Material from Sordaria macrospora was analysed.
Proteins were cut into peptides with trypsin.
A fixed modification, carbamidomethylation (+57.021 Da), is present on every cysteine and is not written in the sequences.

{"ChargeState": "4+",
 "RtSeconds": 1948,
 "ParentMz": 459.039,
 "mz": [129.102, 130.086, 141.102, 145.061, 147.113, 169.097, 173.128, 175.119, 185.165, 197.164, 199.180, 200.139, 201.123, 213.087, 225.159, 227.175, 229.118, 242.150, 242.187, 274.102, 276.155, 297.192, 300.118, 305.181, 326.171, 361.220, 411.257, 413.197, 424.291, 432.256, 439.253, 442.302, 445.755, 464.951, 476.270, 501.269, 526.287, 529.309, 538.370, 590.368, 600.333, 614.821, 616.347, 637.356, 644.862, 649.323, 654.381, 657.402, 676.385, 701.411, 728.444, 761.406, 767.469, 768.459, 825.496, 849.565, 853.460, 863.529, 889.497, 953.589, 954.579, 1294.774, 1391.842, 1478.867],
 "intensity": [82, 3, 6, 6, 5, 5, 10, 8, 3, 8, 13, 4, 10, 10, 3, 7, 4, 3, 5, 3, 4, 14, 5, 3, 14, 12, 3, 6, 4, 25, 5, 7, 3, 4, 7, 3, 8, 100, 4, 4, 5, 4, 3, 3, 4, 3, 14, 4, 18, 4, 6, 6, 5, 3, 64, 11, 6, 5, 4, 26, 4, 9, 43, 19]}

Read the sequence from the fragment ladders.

The 4+ precursor ion, m/z 459.039, has neutral mass 1832.127 Da.

Here is the y series, read from the C-terminus and starting from water plus a proton (19.018):
y1 175.119: +156.101 = R
y3 361.220: +186.101 = possibly S + V
y4 432.256: +71.036 = A
y5 529.309: +97.053 = P
y6 657.402: +128.093 = K
y7 728.444: +71.042 = A
y8 825.496: +97.052 = P
y9 953.589: +128.093 = K
y(n) 1294.774: +341.185 = residues left unassigned
y(n) 1391.842: +97.068 = P
y(n) 1478.867: +87.025 = S
What remains between the final y ion and the whole peptide (MH+)? 354.27 = residues left unassigned

The b-ion series, read from the N-terminus, with a start of 1.007 (one proton):
b2 242.187: +241.180 = possibly K + L/I
b4 442.302: +200.115 = possibly L/I + S, or T + V
b6 654.381: +212.079 = possibly D + P
b7 767.469: +113.088 = L/I

Given the precursor mass, the b ion at 242.187 and the y ion at 1478.867 break bonds that are 113.09 apart: L/I
Given the precursor mass, the b ion at 654.381 and the y ion at 1294.774 break bonds that are 115.01 apart: D
Given the precursor mass, the b ion at 767.469 and the y ion at 953.589 break bonds that are 113.08 apart: L/I

What the steps support is {241.180}LSPDLLKPAKPA{186.101}R; they leave the rest open. L = Leu or Ile.

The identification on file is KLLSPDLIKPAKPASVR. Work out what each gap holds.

241.180 Da is KL, whose residues add up to 241.179.
186.101 Da is SV, whose residues add up to 186.100.
The peptide's calculated mass is 1832.125 Da.

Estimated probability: 99%
Fragment assignments:
- internal-PA-CO, 141.102
- internal-PA, 169.097
- internal-LS-CO, 173.128
- y1, 175.119
- internal-LL-CO, 199.180
- internal-AK, 200.139
- internal-LS, 201.123
- internal-PD, 213.087
- b2-NH3, 225.159
- internal-LL, 227.175
- internal-DL, 229.118
- b2, 242.187
- internal-KPA, 297.192
- internal-SPD, 300.118
- internal-PDL, 326.171
- y3, 361.220
- internal-LLSP, 411.257
- b4-H2O, 424.291
- y4, 432.256
- internal-PDLI, 439.253
- b4, 442.302
- y5, 529.309
- b6-NH3, 637.356
- b6, 654.381
- y6, 657.402
- y7, 728.444
- b7, 767.469
- y8, 825.496
- b8-NH3, 863.529
- y9, 953.589
- y12, 1294.774
- y13, 1391.842
- y14, 1478.867
Probably co-isolated: SGEIVKLEVDSAK/3 at m/z 458.92, with b2 145.061, y1 147.113, b3 274.102, y3 305.181, y7 761.406, y8 889.497